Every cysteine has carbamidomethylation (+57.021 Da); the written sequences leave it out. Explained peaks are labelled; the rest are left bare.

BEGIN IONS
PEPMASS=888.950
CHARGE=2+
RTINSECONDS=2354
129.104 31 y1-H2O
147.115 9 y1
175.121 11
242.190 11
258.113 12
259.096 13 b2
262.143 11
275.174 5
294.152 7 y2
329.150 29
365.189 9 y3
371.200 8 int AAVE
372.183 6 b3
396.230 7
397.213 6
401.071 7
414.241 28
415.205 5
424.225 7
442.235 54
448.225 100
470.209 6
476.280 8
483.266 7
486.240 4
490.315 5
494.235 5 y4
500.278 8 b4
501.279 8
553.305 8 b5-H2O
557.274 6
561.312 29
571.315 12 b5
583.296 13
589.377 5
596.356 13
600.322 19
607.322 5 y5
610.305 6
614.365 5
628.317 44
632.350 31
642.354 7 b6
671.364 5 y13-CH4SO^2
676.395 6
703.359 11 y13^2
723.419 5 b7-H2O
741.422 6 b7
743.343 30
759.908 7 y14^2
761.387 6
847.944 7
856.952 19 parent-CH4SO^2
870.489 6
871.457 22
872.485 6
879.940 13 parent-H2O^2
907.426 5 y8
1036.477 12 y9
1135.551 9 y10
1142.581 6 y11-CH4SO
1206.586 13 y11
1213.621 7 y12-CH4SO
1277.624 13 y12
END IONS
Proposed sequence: EELKAAVEANDLEAM(+15.99)K [99%]
Formula: C74H125N19O29S | Calculated monoisotopic mass: 1775.8611 Da | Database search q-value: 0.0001 | Source protein: Chaperone protein DnaK (dnaK, A0AAW9JWT8) | Protein positions: 541-556 | Protein's organism: Carnobacterium maltaromaticum | Measured neutral mass: 1775.885 Da | Order not fixed by the main ion series: A9-D11

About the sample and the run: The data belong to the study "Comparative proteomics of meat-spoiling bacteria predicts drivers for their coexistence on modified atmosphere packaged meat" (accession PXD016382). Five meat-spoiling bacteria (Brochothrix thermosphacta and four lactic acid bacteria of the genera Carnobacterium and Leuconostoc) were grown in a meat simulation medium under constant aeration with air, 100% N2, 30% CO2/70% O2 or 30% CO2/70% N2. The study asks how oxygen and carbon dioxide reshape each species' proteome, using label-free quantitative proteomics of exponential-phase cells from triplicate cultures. Digestion enzyme: trypsin. The mass spectrometer used was Q Exactive HF-X, with HCD as the fragmentation method.